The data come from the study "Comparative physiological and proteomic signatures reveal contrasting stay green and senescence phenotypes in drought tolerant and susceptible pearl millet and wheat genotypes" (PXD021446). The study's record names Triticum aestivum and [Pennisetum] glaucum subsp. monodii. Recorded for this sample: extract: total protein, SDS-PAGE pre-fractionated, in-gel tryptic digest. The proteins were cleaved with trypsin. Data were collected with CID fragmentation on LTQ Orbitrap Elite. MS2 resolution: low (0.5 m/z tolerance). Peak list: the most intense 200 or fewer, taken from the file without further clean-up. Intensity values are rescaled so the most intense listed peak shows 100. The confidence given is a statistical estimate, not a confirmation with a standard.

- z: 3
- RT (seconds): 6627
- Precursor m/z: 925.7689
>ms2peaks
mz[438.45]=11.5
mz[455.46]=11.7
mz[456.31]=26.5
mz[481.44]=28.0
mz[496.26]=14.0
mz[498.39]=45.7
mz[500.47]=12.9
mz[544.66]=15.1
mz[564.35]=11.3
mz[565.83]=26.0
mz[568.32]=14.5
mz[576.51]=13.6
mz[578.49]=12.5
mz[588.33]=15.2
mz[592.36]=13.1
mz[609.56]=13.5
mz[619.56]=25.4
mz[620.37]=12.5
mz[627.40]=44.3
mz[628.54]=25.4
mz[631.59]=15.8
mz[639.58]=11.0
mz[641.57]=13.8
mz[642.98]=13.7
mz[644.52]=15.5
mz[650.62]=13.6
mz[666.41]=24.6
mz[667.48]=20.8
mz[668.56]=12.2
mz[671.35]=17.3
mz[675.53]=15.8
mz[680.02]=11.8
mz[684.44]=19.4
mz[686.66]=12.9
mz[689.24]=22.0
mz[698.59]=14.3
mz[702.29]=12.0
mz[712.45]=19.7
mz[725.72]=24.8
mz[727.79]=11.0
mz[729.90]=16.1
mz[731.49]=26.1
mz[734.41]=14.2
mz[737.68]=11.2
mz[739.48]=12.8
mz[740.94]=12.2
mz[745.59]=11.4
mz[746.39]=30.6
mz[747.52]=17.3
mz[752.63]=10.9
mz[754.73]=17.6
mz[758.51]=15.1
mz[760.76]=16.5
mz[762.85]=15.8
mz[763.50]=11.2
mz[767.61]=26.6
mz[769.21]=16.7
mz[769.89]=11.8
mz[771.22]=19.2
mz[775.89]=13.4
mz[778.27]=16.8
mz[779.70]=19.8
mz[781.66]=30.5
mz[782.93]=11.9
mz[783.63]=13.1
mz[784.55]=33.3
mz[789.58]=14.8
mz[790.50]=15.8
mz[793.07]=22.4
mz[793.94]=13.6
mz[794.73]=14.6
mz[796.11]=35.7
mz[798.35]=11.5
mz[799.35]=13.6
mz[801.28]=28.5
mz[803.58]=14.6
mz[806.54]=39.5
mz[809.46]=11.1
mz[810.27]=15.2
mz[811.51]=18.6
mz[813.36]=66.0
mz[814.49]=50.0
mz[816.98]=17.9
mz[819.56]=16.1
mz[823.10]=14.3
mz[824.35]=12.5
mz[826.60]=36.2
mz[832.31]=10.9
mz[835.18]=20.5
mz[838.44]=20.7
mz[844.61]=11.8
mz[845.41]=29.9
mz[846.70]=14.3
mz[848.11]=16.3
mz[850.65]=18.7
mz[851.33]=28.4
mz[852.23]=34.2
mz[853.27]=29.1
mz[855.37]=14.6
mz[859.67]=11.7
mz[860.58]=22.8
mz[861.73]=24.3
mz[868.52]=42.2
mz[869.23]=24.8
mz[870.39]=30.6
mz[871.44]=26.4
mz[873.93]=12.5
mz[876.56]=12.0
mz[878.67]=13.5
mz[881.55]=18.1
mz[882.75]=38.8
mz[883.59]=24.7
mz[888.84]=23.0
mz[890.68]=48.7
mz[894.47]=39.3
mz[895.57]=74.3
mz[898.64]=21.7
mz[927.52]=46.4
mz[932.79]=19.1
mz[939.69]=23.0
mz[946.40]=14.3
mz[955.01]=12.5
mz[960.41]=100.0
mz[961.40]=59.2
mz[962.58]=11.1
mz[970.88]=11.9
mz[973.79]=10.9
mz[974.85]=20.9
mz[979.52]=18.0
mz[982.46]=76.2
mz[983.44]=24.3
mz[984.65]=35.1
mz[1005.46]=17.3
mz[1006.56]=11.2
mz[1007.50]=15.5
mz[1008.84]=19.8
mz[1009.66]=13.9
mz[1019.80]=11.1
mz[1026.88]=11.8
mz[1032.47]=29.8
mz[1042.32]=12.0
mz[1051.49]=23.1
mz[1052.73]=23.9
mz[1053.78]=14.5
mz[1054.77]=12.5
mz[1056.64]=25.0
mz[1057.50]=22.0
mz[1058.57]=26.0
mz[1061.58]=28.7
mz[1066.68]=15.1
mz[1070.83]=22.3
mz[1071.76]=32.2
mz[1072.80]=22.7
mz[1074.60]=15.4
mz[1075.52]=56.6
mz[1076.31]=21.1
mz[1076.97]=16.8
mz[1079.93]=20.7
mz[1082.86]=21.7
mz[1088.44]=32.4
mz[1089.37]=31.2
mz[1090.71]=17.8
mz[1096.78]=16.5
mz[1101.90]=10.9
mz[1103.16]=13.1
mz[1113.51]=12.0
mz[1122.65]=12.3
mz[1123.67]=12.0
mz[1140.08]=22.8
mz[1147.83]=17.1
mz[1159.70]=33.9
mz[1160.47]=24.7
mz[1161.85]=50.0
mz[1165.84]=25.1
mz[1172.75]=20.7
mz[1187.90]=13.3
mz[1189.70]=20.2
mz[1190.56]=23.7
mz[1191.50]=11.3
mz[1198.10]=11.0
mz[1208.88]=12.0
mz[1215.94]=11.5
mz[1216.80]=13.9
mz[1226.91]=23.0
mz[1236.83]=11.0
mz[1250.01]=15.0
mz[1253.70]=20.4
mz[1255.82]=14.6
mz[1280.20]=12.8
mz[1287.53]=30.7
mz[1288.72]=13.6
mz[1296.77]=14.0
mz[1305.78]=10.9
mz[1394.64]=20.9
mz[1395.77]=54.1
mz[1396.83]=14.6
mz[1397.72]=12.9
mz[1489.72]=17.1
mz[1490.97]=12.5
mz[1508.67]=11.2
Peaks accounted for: y4 (498.39); y5 +E (627.40); y6 +W (813.36); y7 +F (960.41); y8 +Q (1088.44); y9 +A (1159.70); y10 +Q (1287.53); b6 (746.39); b7 +N (860.58); b9 +TI (1074.60); b10 +D (1189.70); b14²⁺ (844.61); b16²⁺ +QF (982.46); b17²⁺ +W (1075.52); b20²⁺ +ENN (1253.70); b6 isotope (747.52); y7 isotope (961.40); y10 isotope (1288.72)
Match: AFQVEK(carb)NTIDWLQAQFWENNHN [weak, 45%]; (carb)-AFQVEKNTIDWLQAQFWENNHN [very weak, 25%]
Observed mass: 2774.285 Da